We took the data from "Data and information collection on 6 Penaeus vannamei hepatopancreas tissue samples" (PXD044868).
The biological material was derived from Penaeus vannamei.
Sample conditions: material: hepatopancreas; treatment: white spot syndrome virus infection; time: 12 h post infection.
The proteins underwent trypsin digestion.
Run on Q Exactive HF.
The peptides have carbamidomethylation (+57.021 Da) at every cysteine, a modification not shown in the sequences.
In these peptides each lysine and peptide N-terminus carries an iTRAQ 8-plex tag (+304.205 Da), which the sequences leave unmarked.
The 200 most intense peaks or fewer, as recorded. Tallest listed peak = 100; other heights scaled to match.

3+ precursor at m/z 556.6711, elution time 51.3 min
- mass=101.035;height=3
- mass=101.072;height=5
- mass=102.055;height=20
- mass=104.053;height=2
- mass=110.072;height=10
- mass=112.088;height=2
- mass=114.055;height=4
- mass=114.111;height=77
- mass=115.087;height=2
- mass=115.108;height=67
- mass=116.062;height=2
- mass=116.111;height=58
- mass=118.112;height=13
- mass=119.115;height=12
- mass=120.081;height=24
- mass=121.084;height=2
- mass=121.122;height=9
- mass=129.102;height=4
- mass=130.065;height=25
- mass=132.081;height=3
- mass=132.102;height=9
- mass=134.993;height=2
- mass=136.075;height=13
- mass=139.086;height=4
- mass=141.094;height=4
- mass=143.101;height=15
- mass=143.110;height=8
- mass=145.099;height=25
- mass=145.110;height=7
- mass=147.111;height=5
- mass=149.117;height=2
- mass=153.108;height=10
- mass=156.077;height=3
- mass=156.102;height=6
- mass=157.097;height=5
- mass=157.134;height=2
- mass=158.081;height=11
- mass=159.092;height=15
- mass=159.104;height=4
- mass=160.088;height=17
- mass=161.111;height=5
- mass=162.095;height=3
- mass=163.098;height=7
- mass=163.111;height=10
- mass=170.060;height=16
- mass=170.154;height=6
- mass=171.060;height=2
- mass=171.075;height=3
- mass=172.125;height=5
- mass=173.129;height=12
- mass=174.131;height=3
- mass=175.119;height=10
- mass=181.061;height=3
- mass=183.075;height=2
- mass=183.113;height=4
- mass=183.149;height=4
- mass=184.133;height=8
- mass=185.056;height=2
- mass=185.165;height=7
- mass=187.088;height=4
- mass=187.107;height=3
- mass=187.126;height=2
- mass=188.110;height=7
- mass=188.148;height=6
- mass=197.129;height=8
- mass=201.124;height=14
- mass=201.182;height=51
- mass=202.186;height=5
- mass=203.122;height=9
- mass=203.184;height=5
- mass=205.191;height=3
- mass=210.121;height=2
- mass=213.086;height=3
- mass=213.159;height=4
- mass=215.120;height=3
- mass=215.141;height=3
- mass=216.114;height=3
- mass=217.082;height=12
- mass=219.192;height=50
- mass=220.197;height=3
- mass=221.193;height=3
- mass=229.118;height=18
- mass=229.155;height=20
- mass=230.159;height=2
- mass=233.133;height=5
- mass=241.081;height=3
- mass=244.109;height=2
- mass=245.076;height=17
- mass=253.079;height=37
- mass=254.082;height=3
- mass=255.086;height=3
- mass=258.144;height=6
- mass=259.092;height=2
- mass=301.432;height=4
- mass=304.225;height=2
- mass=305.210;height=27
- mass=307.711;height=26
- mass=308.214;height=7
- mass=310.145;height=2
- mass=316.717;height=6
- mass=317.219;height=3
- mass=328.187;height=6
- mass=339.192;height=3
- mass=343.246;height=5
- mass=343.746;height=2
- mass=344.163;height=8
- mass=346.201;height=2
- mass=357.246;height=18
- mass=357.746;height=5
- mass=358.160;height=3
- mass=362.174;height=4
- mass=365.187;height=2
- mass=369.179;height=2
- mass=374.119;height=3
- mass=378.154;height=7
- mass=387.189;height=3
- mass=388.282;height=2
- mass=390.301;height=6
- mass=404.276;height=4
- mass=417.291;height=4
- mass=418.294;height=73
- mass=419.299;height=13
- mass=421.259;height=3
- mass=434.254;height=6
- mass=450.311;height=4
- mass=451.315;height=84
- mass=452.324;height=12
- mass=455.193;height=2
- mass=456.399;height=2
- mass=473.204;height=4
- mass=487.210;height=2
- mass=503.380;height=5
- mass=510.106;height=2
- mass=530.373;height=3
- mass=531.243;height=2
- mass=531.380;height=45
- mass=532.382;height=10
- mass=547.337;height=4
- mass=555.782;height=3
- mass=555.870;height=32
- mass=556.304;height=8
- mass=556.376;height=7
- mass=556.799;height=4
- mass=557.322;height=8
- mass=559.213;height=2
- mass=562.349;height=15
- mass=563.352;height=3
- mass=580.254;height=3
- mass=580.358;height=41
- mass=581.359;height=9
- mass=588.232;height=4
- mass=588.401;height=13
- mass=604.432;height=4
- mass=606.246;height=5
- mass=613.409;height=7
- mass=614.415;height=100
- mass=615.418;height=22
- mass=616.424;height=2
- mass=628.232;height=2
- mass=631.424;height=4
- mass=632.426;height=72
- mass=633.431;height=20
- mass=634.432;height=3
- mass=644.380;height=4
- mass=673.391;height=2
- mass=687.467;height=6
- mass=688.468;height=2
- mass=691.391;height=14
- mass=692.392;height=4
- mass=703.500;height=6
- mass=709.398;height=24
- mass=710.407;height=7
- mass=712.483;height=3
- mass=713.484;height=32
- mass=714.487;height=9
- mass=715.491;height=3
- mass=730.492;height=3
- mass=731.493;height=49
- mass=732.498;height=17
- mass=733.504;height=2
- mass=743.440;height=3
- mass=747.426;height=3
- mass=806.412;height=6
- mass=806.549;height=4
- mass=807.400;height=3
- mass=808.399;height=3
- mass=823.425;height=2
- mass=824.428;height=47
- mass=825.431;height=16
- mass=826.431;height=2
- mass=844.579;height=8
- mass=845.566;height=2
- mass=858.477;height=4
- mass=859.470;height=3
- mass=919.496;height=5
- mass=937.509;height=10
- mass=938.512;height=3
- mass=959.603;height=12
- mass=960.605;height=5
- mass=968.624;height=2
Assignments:
451.315	y1
580.358	y2
709.398	y3
824.428	y4
937.509	y5
418.294	b1
531.380	b2
632.426	b3
731.493	b4
844.579	b5
959.603	b6
562.349	y2-H2O
691.391	y3-H2O
346.201	y3-H2O^2
806.412	y4-H2O
807.400	y4-NH3
919.496	y5-H2O
614.415	b3-H2O
713.484	b4-H2O
390.301	a1
503.380	a2
604.432	a3
703.500	a4
173.129	internal-TV-CO
183.113	internal-TV-H2O
185.165	internal-VI-CO
201.124	internal-TV
213.159	internal-VI
217.082	internal-DE-CO
229.118	internal-ID
241.081	internal-EE-H2O
245.076	internal-DE
259.092	internal-EE
328.187	internal-VID
358.160	internal-IDE
374.119	internal-DEE
102.055	imm(E)
305.210	whole tag
114.111	reporter
115.108	reporter
116.111	reporter
118.112	reporter
119.115	reporter
121.122	reporter
174.131	internal-TV-CO 13C
419.299	b1 13C
532.382	b2 13C
563.352	y2-H2O 13C
581.359	y2 13C
615.418	b3-H2O 13C
616.424	b3-H2O 13C2
633.431	b3 13C
634.432	b3 13C2
692.392	y3-H2O 13C
710.407	y3 13C
714.487	b4-H2O 13C
715.491	b4-H2O 13C2
732.498	b4 13C
733.504	b4 13C2
825.431	y4 13C
826.431	y4 13C2
938.512	y5 13C
960.605	b6 13C
Best hit: LLTVIDEEK - 0.99
Mods: only the fixed ones
Molecular formula: C61[13C]14H130N16[15N]2O23
Calculated monoisotopic mass: 1666.9967 Da
Mass error: -3.1 ppm
Intensity explained: 57%
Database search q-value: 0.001
Source protein: SET and MYND domain-containing protein 4 (C7M84_007477, A0A423TC19)
Species: Penaeus vannamei
Observed mass: 1666.991 Da